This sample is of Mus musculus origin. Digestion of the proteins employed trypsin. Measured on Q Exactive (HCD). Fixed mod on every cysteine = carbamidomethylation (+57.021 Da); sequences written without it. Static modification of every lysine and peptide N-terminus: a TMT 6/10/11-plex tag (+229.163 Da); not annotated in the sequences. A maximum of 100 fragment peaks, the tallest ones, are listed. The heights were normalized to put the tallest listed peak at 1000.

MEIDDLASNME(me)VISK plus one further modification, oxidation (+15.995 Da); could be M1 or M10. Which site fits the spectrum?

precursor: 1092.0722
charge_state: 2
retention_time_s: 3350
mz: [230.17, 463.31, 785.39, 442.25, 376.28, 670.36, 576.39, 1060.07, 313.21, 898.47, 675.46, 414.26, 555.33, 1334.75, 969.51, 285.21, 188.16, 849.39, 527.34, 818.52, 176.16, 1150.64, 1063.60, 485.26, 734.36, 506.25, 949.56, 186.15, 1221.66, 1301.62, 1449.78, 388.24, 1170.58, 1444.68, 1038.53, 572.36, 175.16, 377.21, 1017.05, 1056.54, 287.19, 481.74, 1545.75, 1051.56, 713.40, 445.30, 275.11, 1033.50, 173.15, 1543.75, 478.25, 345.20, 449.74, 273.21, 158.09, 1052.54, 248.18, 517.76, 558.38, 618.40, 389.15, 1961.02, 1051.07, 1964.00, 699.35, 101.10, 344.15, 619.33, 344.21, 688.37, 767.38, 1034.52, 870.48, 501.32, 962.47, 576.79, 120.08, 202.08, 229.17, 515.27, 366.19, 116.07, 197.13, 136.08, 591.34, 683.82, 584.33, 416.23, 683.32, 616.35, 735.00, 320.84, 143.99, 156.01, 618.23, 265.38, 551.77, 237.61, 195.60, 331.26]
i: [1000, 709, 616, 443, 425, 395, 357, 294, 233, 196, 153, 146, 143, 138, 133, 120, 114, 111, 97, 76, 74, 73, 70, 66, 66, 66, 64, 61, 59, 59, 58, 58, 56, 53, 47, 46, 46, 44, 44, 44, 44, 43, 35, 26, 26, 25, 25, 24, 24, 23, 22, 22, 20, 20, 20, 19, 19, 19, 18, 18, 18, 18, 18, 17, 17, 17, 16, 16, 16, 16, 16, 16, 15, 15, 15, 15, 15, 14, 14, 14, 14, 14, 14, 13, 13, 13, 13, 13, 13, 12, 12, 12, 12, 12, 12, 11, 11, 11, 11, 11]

A fit to b5 at 849.39, y8 at 1150.64 and y10 at 1334.75 is obtained with M1 and not with M10. Site: M1. Peptide: M(ox)EIDDLASNME(me)VISK.

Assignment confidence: 90%
Fragment matches: intact tag = 230.17, y2 = 463.31, b5-CH4SO = 785.39, b2-CH4SO = 442.25, y1 = 376.28, b4-CH4SO = 670.36, y3 = 576.39, parent-CH4SO^2+ = 1060.07, b6-CH4SO = 898.47, y4 = 675.46, b3-CH4SO = 555.33, y10 = 1334.75, b7-CH4SO = 969.51, b5 = 849.39, y5 = 818.52, y8 = 1150.64, y7 = 1063.60, b4 = 734.36, b2 = 506.25, y6 = 949.56, y9 = 1221.66, b10-CH4SO = 1301.62, y11 = 1449.78, b9-CH4SO = 1170.58, b11-CH4SO = 1444.68, b1 = 377.21, b8-CH4SO = 1056.54, y2-H2O = 445.30, b7 = 1033.50, b12-CH4SO = 1543.75, a2 = 478.25, y3-H2O = 558.38, NME(me) internal = 389.15, IDD internal = 344.15, b3 = 619.33, b6 = 962.47, a3 = 591.34